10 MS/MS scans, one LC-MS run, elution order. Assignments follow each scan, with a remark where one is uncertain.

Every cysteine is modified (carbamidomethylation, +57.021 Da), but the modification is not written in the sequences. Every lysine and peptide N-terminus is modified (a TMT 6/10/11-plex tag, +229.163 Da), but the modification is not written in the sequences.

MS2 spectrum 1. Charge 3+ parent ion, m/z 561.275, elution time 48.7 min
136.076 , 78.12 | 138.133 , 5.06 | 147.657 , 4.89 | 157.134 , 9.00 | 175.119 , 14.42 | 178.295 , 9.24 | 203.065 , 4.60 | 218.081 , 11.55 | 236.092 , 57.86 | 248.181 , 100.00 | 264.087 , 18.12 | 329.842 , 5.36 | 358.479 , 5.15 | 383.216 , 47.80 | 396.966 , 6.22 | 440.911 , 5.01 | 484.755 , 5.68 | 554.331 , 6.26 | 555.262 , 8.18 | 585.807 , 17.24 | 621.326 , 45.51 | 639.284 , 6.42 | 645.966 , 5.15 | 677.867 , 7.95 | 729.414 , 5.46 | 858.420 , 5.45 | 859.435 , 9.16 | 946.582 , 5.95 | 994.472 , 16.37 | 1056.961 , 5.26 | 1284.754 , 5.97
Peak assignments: no assignments
Best hit: not identified

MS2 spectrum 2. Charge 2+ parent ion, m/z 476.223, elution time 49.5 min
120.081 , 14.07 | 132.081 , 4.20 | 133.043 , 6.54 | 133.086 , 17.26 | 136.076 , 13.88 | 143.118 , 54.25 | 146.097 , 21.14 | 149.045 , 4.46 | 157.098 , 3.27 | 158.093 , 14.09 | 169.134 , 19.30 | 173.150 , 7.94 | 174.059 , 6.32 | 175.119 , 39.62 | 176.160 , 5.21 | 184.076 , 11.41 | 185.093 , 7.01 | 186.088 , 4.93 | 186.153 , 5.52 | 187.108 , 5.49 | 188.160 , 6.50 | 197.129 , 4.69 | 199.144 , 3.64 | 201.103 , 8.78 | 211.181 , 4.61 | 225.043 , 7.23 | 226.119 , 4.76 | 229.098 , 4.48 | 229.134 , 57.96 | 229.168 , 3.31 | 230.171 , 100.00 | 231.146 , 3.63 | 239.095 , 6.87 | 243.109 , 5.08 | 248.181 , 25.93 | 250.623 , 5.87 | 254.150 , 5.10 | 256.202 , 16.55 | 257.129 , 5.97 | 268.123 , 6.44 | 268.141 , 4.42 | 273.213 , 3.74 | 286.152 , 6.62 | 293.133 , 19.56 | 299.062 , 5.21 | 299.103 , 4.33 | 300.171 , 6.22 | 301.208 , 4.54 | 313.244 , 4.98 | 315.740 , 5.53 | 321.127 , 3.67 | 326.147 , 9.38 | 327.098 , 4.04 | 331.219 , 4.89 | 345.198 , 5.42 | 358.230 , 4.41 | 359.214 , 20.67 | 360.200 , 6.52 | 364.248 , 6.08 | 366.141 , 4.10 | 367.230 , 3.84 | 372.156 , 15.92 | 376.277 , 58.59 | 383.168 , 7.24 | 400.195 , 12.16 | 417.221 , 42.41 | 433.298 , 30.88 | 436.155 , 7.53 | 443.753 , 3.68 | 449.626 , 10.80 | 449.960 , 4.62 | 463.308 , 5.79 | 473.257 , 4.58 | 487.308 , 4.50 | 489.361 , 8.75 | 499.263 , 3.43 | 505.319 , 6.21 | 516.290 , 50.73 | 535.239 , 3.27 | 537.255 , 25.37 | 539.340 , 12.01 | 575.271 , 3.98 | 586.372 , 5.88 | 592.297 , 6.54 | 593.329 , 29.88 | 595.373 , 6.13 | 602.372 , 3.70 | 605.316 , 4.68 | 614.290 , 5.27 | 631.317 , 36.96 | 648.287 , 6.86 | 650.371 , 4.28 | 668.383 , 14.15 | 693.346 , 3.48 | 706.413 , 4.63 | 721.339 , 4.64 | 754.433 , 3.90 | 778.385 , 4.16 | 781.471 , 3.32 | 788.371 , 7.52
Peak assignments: no assignments
Best hit: unidentified

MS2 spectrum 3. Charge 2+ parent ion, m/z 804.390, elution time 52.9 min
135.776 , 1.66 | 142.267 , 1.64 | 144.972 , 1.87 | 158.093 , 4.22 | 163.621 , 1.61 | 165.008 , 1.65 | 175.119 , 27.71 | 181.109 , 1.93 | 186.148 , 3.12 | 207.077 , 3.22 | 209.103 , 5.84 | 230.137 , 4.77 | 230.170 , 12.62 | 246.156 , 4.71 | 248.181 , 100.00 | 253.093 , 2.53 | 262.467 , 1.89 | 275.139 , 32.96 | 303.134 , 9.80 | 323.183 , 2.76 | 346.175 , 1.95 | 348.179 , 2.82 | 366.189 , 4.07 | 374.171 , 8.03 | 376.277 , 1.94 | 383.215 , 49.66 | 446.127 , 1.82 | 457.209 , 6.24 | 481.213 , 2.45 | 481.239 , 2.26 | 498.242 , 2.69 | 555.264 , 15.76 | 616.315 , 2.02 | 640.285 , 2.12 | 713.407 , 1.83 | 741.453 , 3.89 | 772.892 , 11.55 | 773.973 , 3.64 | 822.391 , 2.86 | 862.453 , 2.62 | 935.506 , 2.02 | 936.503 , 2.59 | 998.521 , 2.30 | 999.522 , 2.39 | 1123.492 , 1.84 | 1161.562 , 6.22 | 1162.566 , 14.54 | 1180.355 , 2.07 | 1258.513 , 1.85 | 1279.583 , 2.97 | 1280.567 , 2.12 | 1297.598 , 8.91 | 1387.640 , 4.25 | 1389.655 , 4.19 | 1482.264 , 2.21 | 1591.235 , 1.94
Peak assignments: no assignments
Best hit: no reliable match

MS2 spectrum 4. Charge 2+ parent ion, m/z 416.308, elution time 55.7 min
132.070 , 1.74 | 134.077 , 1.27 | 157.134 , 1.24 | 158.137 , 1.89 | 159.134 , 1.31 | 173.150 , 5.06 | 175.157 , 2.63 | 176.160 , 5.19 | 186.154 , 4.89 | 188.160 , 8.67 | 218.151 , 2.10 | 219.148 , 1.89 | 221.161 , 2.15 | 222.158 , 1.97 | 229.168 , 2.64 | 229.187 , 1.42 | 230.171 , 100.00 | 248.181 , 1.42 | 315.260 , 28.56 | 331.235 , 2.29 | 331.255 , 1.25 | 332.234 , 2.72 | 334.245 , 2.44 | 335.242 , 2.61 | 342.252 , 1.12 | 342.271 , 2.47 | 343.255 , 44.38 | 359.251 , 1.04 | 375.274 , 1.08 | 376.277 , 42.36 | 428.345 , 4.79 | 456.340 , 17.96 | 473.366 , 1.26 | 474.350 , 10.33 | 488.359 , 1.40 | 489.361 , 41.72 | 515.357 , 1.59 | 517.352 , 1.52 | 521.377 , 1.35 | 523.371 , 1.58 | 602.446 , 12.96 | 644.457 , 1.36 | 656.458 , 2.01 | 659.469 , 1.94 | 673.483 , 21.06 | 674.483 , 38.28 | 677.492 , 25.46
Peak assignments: no assignments
Best hit: unidentified

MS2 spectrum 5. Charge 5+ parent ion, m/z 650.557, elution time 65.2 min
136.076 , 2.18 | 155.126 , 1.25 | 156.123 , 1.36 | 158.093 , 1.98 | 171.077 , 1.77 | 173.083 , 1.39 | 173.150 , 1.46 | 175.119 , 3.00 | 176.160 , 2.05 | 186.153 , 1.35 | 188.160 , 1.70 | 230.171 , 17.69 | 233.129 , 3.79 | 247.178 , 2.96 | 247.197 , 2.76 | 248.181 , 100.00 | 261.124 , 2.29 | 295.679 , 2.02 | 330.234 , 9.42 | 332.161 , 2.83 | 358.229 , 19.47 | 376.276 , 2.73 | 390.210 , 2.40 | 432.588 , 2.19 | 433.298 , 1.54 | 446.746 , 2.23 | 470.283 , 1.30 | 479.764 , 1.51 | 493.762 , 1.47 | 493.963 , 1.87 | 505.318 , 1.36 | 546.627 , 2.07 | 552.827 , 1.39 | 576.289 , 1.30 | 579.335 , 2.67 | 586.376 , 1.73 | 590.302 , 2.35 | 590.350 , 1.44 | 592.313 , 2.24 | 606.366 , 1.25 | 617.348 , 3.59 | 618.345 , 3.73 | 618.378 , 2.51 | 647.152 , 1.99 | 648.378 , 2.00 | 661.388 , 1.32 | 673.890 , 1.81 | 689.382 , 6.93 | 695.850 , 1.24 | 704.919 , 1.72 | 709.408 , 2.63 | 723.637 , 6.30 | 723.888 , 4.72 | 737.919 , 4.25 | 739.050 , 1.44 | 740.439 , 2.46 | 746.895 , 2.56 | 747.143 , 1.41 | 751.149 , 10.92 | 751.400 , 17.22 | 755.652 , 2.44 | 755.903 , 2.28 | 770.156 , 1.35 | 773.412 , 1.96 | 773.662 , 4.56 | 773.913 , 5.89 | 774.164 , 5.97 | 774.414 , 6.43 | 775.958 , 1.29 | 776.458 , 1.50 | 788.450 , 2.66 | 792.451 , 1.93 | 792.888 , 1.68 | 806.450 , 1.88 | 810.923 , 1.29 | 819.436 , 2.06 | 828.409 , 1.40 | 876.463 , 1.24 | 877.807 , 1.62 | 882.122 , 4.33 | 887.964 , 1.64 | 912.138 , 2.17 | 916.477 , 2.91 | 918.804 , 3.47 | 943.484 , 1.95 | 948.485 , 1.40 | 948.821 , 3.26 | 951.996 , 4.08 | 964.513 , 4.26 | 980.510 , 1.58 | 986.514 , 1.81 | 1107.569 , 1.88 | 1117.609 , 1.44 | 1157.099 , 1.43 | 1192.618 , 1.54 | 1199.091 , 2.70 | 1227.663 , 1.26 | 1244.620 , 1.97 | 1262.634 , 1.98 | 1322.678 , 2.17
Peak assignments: no assignments
Best hit: unidentified

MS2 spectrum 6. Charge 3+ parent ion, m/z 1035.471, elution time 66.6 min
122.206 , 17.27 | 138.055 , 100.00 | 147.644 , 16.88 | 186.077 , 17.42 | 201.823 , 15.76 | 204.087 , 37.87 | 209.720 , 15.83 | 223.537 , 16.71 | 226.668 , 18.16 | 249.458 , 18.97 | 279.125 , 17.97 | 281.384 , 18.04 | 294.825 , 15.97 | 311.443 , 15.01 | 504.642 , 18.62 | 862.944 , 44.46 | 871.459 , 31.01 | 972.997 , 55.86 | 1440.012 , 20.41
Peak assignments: no assignments
Best hit: none found

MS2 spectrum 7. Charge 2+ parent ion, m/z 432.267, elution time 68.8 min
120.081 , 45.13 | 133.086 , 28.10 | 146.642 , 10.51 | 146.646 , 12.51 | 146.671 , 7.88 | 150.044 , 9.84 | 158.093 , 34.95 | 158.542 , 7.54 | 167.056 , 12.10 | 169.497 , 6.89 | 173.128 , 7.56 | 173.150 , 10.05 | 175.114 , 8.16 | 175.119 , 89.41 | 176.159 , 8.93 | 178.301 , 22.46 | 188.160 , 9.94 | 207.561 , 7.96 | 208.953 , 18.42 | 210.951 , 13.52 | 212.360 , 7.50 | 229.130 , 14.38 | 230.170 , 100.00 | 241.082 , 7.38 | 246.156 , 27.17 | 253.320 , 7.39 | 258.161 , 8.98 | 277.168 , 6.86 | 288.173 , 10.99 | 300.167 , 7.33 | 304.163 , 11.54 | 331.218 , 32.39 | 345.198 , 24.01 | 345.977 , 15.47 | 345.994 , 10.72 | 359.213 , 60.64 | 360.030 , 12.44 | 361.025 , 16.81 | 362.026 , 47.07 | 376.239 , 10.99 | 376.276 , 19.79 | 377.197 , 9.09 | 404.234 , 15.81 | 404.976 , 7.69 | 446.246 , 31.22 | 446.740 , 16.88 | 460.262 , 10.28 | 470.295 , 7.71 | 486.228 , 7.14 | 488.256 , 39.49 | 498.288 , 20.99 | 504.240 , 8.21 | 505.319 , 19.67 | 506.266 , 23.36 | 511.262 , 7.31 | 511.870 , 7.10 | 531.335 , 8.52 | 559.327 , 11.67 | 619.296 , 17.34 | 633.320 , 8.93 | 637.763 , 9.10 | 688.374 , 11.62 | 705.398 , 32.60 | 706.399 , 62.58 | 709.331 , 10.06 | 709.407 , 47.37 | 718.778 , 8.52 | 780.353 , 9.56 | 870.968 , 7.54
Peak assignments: no assignments
Best hit: no peptide assigned

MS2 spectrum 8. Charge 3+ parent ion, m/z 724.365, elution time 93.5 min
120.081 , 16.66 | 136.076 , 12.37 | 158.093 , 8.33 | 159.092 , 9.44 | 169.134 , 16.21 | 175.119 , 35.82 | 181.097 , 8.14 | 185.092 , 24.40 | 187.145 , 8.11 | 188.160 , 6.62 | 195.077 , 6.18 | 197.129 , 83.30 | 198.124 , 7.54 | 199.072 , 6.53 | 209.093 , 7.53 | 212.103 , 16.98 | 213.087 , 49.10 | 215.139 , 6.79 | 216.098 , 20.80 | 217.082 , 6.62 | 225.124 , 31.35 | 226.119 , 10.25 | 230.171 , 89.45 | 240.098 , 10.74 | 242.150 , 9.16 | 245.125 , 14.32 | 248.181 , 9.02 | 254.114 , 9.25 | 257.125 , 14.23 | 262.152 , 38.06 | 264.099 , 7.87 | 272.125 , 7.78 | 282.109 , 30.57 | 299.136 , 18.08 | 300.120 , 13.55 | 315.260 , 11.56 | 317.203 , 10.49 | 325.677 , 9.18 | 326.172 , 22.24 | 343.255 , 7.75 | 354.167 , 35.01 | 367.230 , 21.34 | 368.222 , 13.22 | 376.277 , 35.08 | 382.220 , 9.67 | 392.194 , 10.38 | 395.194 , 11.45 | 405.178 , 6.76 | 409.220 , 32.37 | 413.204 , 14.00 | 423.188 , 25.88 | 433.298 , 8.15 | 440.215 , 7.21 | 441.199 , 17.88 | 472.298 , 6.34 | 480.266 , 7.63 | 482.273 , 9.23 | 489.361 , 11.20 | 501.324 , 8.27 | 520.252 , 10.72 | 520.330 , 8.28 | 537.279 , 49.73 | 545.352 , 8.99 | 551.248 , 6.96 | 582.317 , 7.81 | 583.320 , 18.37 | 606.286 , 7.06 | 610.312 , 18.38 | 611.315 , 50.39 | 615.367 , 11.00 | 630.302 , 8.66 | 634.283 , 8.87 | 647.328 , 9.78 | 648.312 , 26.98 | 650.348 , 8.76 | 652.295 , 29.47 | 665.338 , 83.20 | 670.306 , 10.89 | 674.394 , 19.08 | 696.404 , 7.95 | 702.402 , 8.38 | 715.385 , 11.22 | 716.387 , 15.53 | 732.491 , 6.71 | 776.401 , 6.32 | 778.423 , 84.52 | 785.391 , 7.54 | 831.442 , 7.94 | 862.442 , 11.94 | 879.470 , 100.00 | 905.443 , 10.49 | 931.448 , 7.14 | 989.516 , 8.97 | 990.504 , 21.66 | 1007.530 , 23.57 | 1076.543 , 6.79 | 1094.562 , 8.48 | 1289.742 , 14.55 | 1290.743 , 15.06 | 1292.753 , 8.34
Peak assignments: no assignments
Best hit: unknown

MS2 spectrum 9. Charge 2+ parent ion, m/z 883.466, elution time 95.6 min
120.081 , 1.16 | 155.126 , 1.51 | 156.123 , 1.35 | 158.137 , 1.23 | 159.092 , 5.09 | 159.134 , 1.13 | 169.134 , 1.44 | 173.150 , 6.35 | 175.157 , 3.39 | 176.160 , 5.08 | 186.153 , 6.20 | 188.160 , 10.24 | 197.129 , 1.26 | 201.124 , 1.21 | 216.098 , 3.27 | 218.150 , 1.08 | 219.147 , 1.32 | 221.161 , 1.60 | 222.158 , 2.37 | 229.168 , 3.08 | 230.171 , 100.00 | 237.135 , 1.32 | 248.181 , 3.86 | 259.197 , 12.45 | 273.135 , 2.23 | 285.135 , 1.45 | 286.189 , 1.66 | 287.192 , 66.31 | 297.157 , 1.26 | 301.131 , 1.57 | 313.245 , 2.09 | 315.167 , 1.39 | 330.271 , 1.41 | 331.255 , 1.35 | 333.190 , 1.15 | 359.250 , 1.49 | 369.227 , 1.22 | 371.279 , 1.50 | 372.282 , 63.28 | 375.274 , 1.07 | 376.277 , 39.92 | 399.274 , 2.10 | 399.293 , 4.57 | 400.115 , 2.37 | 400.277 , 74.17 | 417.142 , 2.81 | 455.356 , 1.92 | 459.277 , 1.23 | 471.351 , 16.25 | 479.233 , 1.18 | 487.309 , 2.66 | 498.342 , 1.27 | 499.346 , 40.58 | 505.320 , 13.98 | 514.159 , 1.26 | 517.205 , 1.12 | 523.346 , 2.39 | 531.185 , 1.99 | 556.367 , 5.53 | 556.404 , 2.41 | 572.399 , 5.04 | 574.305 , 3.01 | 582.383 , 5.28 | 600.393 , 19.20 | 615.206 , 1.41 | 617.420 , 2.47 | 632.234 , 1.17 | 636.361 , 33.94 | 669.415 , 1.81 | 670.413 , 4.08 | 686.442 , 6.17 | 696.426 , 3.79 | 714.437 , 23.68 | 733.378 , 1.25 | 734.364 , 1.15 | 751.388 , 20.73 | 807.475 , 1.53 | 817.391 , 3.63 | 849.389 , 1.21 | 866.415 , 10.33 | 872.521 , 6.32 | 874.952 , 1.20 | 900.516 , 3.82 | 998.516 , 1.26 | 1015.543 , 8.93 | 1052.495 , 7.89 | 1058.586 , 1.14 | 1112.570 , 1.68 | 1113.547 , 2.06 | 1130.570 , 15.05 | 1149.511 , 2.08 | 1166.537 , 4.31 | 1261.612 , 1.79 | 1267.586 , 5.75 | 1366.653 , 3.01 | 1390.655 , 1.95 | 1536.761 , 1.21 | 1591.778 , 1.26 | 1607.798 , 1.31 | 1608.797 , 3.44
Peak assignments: no assignments
Best hit: unknown

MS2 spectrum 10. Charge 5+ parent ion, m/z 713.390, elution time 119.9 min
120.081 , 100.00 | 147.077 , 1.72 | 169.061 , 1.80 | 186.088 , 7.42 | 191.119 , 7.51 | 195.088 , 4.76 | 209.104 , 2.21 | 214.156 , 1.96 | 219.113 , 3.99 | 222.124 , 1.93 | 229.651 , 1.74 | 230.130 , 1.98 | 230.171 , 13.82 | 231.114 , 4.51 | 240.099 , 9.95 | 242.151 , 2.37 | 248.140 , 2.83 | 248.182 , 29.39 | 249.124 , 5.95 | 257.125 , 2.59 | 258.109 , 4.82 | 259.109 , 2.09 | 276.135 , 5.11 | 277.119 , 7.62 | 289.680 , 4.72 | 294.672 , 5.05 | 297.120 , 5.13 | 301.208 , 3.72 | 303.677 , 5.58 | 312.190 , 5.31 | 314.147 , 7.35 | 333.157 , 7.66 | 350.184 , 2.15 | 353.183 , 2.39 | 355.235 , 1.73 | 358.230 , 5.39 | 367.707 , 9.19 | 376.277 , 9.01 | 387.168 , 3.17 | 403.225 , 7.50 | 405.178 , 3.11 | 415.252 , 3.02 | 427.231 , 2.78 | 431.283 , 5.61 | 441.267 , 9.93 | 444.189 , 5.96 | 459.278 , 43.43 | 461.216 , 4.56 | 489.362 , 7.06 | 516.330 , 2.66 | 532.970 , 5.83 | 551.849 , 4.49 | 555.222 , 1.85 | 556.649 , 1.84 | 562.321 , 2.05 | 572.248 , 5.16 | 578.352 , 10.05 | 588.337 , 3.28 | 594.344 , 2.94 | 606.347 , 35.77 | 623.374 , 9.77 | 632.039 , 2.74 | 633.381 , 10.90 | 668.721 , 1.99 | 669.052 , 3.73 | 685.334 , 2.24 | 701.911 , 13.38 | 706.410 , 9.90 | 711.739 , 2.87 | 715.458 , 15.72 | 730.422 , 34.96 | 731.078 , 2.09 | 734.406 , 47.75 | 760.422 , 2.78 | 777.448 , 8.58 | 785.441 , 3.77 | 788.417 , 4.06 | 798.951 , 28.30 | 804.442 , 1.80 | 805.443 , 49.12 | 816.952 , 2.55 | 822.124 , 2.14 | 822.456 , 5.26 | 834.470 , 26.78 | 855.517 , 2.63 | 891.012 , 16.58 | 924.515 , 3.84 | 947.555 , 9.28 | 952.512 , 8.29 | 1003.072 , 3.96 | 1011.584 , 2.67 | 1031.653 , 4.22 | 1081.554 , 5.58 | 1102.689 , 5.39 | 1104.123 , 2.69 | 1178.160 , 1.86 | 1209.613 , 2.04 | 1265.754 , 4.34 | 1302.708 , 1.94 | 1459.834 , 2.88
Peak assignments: no assignments
Best hit: no peptide assigned

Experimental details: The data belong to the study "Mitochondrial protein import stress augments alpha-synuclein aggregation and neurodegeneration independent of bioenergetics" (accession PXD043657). Origin (species): Mus musculus. Sample conditions: material: spinal cord, Triton X-100 insoluble fraction; extract: 0.5% Triton X-100 insoluble fraction. enzyme=trypsin. The mass spectrometer used for acquisition was Orbitrap Fusion Lumos.